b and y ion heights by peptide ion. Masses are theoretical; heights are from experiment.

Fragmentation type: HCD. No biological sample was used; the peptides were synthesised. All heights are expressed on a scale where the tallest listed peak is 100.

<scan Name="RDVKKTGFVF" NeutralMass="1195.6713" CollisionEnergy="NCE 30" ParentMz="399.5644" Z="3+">
<mz_array>166.0863 265.1547 272.1353 314.2005 364.7243 371.2037 393.2350 463.2789 466.7693 499.2987 516.3035 627.3937 698.3872 728.4413 785.4628 826.4822 932.5312</mz_array>
<intensity_array>100 6 60 7 3 5 5 3 65 12 50 9 2 2 2 1 2</intensity_array>
<annotation>"y1" "y2" "b2" "b5(2+)" "b6(2+)" "b3" "b7(2+)" "y8(2+)" "b8(2+)" "b4" "b9(2+)" "b5" "y6" "b6" "b7" "y7" "b8"</annotation>
</scan>

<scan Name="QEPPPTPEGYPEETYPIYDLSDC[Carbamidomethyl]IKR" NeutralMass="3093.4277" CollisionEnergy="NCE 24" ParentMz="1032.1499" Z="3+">
<mz_array>175.1190 258.1085 288.6679 303.2139 355.1612 446.2395 452.2140 503.7529 576.3286 585.2846 650.3144 690.3530 691.3556 771.8847 778.3876 822.4085 886.9298 891.4717 999.9775 1006.4986 1081.5092 1096.4945 1110.0199 1169.5619 1223.0676 1282.6460 1322.1178 1370.6442 1379.6987 1419.1705 1715.7435</mz_array>
<intensity_array>14 46 3 3 27 14 8 3 16 16 8 100 49 16 19 8 5 16 22 19 3 11 8 22 35 5 14 16 62 19 3</intensity_array>
<annotation>"y1" "b2" "y4(2+)" "y2" "b3" "y7(2+)" "b4" "y8(2+)" "y4" "y9(2+)" "b6" "y11(2+)" "y5" "y12(2+)" "y6" "y13(2+)" "y14(2+)" "y7" "y16(2+)" "y8" "y17(2+)" "b10" "y18(2+)" "y9" "y20(2+)" "y10" "y22(2+)" "y23(2+)" "y11" "y24(2+)" "b15"</annotation>
</scan>

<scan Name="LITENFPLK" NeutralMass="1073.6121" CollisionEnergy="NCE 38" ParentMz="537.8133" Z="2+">
<mz_array>147.1128 227.1754 260.1969 357.2496 504.3181 618.3610 747.4036 848.4512 961.5353</mz_array>
<intensity_array>21 13 11 100 17 14 8 46 5</intensity_array>
<annotation>"y1" "b2" "y2" "y3" "y4" "y5" "y6" "y7" "y8"</annotation>
</scan>

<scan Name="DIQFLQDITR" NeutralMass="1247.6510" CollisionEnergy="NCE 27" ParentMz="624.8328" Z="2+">
<mz_array>175.1190 229.1183 276.1666 316.6718 357.1768 373.2138 510.7773 617.3293 632.3362 745.4203 860.4149 892.4887 1020.5472</mz_array>
<intensity_array>6 34 18 1 57 5 20 6 61 65 1 100 35</intensity_array>
<annotation>"y1" "b2" "y2" "y5(2+)" "b3" "y6(2+)" "y8(2+)" "b5" "y5" "y6" "b7" "y7" "y8"</annotation>
</scan>